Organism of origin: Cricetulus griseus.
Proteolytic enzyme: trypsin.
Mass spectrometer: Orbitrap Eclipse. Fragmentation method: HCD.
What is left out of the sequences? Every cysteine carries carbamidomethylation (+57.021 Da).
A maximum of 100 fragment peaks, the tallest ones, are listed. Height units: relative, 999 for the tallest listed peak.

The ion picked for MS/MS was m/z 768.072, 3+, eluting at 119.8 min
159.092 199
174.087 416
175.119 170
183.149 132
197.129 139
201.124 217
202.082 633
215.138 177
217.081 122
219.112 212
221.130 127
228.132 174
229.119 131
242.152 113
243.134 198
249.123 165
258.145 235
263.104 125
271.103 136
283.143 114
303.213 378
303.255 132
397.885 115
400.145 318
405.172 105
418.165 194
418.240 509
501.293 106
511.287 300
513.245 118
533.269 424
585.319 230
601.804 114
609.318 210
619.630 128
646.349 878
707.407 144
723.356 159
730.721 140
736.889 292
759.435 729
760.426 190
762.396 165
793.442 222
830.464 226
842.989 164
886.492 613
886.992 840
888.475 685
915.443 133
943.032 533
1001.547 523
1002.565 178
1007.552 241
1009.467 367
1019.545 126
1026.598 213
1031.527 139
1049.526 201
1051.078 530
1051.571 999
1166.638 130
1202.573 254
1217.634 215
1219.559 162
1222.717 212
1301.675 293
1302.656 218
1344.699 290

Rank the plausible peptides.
{"NSSELSVLKDEVLEILDDRK": "99%"}

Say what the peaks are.
1051.57,y18^2+ 13C
646.35,y5
886.99,y15^2+ 13C
759.44,y6
888.48,y7
202.08,b2
886.49,y15^2+
943.03,y16^2+
1051.08,y18^2+
1001.55,y8
418.24,y3
533.27,y4
174.09,a2
303.21,y2
400.15,b4-H2O
1301.68,b12
736.89,y12^2+
1344.70,y11
1202.57,b11
1007.55,y17^2+
793.44,y13^2+
201.12,internal LS
243.13,internal EL
418.17,b4
215.14,internal EL-CO
762.40,p-NH3^3+
842.99,y14^2+
271.10,b3-H2O
229.12,internal EV
217.08,internal SE
601.80,b11^2+
501.29,y8^2+

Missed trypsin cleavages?
Cleavage was missed after K9 and R19, for a total of 2.